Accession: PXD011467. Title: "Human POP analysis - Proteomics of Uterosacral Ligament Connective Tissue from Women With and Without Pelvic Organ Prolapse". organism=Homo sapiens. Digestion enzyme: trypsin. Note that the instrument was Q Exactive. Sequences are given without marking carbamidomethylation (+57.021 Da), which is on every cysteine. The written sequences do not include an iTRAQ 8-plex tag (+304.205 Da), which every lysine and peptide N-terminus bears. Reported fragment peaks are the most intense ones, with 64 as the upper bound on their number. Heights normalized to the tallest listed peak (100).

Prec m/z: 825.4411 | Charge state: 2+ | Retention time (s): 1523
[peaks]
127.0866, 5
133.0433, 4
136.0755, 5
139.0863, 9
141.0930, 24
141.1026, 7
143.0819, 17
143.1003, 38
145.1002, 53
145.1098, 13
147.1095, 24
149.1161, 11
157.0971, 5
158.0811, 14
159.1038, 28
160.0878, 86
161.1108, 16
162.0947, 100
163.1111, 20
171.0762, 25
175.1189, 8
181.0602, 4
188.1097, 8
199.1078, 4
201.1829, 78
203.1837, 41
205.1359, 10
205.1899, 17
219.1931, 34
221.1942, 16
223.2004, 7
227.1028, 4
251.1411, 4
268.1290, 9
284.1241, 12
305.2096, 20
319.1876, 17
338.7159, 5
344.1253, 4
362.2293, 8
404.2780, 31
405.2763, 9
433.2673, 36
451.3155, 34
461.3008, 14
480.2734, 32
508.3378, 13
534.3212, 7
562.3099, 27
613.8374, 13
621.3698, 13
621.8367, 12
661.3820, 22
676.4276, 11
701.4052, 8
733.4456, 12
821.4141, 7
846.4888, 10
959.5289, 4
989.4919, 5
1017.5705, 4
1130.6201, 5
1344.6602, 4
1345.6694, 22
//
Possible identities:
  QEVCQSYK	fairly high, 90%
PTMs: only the fixed ones; Molecular formula: C57[13C]14H116N18[15N]2O22S; Mass error: -1.7 ppm; Intensity explained: 16%; Backbone bonds with an ion: 6 of 7; Source protein: Annexin A6 (ANXA6, P08133); Taxon: Homo sapiens; Precursor neutral mass: 1648.868 Da
Explained peaks:
mz,ion
133.0433,imm C(cam)
136.0755,imm Y
305.2096,tag ion
405.2763,a_1
433.2673,b_1
451.3155,y_1
534.3212,a_2
562.3099,b_2
661.3820,b_3
701.4052,y_3
821.4141,b_4
989.4919,y_5